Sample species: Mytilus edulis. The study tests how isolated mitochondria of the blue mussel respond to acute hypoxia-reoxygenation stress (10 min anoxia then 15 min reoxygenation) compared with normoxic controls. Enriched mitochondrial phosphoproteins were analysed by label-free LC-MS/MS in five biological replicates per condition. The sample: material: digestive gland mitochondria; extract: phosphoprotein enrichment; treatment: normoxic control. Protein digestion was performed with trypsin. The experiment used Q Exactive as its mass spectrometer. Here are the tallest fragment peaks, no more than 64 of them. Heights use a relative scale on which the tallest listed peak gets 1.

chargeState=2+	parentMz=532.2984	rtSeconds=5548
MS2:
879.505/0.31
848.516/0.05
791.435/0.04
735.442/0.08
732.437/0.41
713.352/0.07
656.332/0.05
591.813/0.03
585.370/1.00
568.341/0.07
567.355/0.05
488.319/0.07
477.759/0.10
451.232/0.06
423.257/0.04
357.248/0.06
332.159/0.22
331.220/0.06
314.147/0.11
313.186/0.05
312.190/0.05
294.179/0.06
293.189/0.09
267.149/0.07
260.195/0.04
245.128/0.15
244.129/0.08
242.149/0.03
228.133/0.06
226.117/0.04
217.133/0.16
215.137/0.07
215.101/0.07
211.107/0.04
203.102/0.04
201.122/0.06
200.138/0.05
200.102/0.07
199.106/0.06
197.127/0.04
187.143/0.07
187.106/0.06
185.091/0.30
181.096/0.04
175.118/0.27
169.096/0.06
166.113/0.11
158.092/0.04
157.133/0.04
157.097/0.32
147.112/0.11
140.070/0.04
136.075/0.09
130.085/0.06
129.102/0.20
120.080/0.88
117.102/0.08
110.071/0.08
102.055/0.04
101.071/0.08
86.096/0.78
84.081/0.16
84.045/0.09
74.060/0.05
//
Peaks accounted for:
y1	175.118
y4	488.319
y5	585.370
y5 2+	293.189
y6	732.437
y7	879.505
b2	185.091
b3	332.159
y1-NH3	158.092
y5-H2O	567.355
y5-NH3	568.341
b3-H2O	314.147
a2	157.097
int(PT-H2O)	181.096
int(TI-CO)	187.143
int(TI-H2O)	197.127
int(PT)	199.106
int(TI)	215.137
int(PF-CO)	217.133
int(PF)	245.128
int(PTI-H2O)	294.179
int(PTI)	312.190
imm(T)	74.060
imm(L/I)	86.096
imm(F)	120.080
Hits:
1. SPFFPTIVR (prob. 99%)
Mods: none
Formula: C52H78N12O12
Calculated mass: 1062.5862 Da
Mass error: -3.7 ppm
Backbone bonds with an ion: 5 of 8
Observed mass: 1062.582 Da
Residues whose order the peaks leave open: S1-P2, T6-V8